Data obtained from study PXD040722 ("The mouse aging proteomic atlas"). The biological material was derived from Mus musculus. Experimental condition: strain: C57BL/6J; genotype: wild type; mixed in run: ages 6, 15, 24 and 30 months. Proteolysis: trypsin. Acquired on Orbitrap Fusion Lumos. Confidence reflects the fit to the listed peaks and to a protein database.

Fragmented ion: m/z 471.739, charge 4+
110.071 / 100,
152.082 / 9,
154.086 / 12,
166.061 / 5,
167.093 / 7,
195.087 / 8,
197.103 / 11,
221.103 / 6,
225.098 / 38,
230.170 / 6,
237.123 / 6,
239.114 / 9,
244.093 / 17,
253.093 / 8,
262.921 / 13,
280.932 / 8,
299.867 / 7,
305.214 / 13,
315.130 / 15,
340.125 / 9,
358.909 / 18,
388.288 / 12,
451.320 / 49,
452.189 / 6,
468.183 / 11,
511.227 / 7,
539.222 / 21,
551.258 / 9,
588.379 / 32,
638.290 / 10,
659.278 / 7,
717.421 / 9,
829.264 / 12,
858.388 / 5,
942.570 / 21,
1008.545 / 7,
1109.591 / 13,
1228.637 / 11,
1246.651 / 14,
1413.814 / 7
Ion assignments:
mz,ion
451.320,y1 +K(tmtpro)
588.379,y2 +H
717.421,y3 +E
1008.545,y5 +YQ
1109.591,y6 +T
1246.651,y7 +H
225.098,b2 +SH
340.125,b3 +D
468.183,b4 +Q
539.222,b5 +A
638.290,b6 +V
1228.637,y7-H2O
858.388,b8-H2O
511.227,b9-H2O 2+
197.103,a2
221.103,int. HT-H2O
239.114,int. HT
244.093,int. DQ
253.093,int. HD
315.130,int. DQA
452.189,int. HDQA
110.071,immonium H
305.214,whole tag
Assignment: SHDQAVHTYQEHK(tmtpro) [confident, 99%]
Modified residues: a TMTpro tag on K13
Elemental formula: C75[13C]7H123N23[15N]2O26
Bond coverage: 10 of 12
From protein: Leukotriene A-4 hydrolase (Lta4h, P24527)
Protein positions: 581-593
Measured neutral mass: 1882.927 Da
Residues the ladder does not order: S1-H2, Y9-Q10